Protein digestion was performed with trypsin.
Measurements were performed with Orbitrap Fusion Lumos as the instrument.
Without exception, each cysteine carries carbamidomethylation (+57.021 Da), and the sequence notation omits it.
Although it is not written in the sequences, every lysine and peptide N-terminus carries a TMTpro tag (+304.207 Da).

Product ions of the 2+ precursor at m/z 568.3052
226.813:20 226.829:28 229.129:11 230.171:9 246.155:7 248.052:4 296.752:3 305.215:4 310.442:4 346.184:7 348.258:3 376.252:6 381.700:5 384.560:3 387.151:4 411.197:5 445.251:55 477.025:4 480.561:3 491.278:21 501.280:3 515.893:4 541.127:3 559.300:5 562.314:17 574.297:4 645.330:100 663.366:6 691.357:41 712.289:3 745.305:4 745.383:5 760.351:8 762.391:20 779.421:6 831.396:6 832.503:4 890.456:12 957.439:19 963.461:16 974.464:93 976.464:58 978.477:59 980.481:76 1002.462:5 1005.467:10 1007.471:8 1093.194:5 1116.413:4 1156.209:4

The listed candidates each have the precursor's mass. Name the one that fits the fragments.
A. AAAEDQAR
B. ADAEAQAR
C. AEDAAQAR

Option B. For the b and y ions, the match counts are 5 for A, 11 for B and 7 for C.

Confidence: almost certain, 99%
Annotation: 229.129 is y2-NH3 | 246.155 is y2 | 305.215 is whole tag | 348.258 is a1 | 376.252 is b1 | 387.151 is int. DAEA | 445.251 is y4 | 491.278 is b2 | 559.300 is prec-H2O(2+) | 562.314 is b3 | 574.297 is y5 | 645.330 is y6 | 663.366 is a4 | 691.357 is b4 | 760.351 is y7 | 762.391 is b5 | 890.456 is b6